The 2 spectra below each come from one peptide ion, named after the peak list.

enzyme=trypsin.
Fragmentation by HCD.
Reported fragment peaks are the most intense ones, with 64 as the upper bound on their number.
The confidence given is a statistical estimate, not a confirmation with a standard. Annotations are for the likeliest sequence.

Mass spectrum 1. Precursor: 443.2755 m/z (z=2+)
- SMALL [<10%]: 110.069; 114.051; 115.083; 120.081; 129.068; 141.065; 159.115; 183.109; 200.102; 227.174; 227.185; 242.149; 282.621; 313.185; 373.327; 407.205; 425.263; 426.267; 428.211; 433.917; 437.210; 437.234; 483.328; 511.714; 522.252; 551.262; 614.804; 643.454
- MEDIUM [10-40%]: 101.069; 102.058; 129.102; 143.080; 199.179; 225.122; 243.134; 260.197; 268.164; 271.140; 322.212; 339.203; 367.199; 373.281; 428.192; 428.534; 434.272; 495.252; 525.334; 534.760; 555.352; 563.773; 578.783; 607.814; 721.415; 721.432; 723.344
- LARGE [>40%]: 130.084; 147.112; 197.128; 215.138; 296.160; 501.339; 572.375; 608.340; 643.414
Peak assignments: y1 147.112, y2 260.197, y3 373.281, y4 501.339, y5 572.375, y6 643.414, y6++ 322.212, b2 243.134, y1-H2O 129.102, y1-NH3 130.084, y4-H2O 483.328, y5-NH3 555.352, b2-H2O 225.122, b3-H2O 296.160, b4-H2O 367.199, b5-H2O 495.252, b6-H2O 608.340, a2 215.138, precursor-H2O++ 434.272, internal AA 143.080, internal LI-CO 199.179, internal AQ 200.102, internal LI 227.174, internal QL 242.149, internal AAQ 271.140, internal AQL 313.185
Best candidate: ELAAQLIK
Certainty: 0.99

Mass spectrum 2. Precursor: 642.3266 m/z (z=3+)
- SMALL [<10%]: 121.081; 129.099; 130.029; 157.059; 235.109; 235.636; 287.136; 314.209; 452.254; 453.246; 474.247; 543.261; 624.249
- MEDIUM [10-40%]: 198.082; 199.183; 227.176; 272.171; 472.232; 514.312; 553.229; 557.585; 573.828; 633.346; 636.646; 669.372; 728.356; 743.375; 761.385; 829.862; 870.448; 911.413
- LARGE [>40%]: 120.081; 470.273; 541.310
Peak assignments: y2 272.171, y4 470.273, y4++ 235.636, y5 541.310, y6 669.372, y8 870.448, b2 227.176, b3 314.209, b7 761.385, y4-H2O 452.254, y4-NH3 453.246, b7-H2O 743.375, a2 199.183, precursor-NH3+++ 636.646, internal SF 235.109, internal SQA 287.136, Imm-F 120.081
Best candidate: IISVTC(cam)SFFNSQAPTPR
Certainty: 0.99